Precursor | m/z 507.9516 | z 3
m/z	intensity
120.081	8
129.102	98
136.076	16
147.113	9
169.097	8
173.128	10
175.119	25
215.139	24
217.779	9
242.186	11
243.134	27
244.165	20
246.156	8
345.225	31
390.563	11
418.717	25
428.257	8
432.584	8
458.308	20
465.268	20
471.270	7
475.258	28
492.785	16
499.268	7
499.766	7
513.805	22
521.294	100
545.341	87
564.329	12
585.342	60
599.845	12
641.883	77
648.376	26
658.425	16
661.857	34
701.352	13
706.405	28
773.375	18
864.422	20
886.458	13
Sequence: AKTRDEYLSLVAR 99%
Mods: none
Elemental formula: C66H112N20O21
Monoisotopic mass: 1520.8311 Da
Precursor error: +1.2 ppm
Cleavages seen: 8 of 12
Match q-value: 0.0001
Source protein: Mediator of RNA polymerase II transcription subunit 15 (Med15, Q924H2)
Protein's organism: Mus musculus
Annotated peaks: 136.076 = Y immonium, 175.119 = y1, 246.156 = y2, 345.225 = y3, 458.308 = y4, 545.341 = y5, 658.425 = y6, 661.857 = y11++, 701.352 = b6, 864.422 = b7

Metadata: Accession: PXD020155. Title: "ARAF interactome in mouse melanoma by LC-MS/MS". Taxonomy: Mus musculus. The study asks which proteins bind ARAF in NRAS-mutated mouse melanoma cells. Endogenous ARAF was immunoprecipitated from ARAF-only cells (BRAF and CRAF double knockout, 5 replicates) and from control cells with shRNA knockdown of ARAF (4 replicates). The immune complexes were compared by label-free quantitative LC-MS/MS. Conditions of this sample: strain: NRAS-mutated mouse melanoma cells; material: cultured melanoma cells; medium: HAM F-12 with 10% fetal bovine serum; extract: anti-ARAF immunoprecipitation, on-bead tryptic digest. The proteins had been digested by trypsin. These are HCD spectra acquired on Q Exactive HF-X.